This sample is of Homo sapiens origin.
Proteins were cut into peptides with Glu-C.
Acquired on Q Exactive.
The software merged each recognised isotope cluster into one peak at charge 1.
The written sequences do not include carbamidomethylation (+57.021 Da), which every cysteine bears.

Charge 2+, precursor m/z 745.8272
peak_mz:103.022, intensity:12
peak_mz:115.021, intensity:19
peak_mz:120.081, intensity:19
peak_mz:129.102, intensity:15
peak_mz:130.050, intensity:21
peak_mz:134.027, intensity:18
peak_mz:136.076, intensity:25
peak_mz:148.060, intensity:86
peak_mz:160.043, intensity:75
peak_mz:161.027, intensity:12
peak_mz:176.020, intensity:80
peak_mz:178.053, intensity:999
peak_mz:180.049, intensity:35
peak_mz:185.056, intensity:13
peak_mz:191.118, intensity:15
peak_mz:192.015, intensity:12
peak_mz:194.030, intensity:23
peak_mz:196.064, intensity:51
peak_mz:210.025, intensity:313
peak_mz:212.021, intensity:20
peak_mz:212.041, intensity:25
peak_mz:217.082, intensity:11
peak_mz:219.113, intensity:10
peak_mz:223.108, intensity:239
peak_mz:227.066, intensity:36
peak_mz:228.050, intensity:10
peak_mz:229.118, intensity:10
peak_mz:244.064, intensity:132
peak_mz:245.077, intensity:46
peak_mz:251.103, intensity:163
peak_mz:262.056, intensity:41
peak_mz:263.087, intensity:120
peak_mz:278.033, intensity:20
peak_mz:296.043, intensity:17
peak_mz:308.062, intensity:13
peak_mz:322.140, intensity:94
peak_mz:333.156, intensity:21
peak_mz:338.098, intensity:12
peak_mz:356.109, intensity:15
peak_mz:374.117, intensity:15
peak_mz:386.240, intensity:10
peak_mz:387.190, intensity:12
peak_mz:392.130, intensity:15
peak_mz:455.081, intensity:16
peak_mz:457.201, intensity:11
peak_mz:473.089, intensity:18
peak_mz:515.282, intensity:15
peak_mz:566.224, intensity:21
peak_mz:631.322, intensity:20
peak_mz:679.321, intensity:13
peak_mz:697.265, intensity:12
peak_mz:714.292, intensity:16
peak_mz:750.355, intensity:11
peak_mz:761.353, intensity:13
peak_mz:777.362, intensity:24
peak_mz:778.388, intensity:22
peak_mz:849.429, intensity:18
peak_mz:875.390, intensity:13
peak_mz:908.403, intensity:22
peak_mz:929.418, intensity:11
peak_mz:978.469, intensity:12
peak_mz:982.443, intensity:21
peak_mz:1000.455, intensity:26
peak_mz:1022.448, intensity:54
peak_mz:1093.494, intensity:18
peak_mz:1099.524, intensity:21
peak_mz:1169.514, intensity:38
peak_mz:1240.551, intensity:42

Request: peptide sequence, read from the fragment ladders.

Neutral precursor mass: 1489.640 Da, from m/z 745.8272 at charge 2+.

In the y series, reading runs from the C-terminus and begins at water plus a proton (19.018):
y1 148.060: +129.042 = E
y2 263.087: +115.027 = D
y3 392.130: +129.043 = E
y? 777.362: +385.232 = a gap of unknown composition
y? 908.403: +131.041 = M
y? 1022.448: +114.045 = N
y? 1169.514: +147.066 = F
y? 1240.551: +71.037 = A
From the final y ion to the full peptide (MH+): 250.10 = a gap, perhaps S + Y

b ladder from the N-terminus, baseline proton = 1.007:
b2 251.103: +250.096 = a gap, perhaps S + Y
b3 322.140: +71.037 = A
b? 714.292: +392.152 = a gap of unknown composition
b? 929.418: +215.126 = a gap, perhaps K + S
b? 1000.455: +71.037 = A
b? 1099.524: +99.069 = V
Whole peptide (MH+, less water) minus the last b ion: 373.11 = a gap of unknown composition

That gives <250.096>AFNM<215.126>AVEDE; these steps do not settle the rest.

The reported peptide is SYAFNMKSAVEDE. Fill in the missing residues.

The gap of 250.096 is SY, calculated 250.095.
The gap of 215.126 is KS, calculated 215.127.
Calculated mass 1489.640 Da; observed 1489.640 Da.

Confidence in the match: high
Fragment matches:
  223.11 a2+
  251.10 b2+
  263.09 y2+
  322.14 b3+
  148.06 y1+
  1022.45 y9+
  245.08 y2-H2O+
  1240.55 y11+
  1169.51 y10+
  1000.46 b9+
  136.08 Y immonium
  777.36 y7+
  908.40 y8+
  130.05 y1-H2O+
  566.22 b5-NH3+
  333.16 int(AFN)
  1099.52 b10+
  982.44 b9-H2O+
  120.08 F immonium
  714.29 b6+
  374.12 y3-H2O+
  392.13 y3+
  387.19 int(SAVE)
  697.27 b6-NH3+
  929.42 b8+
  386.24 int(KSAV)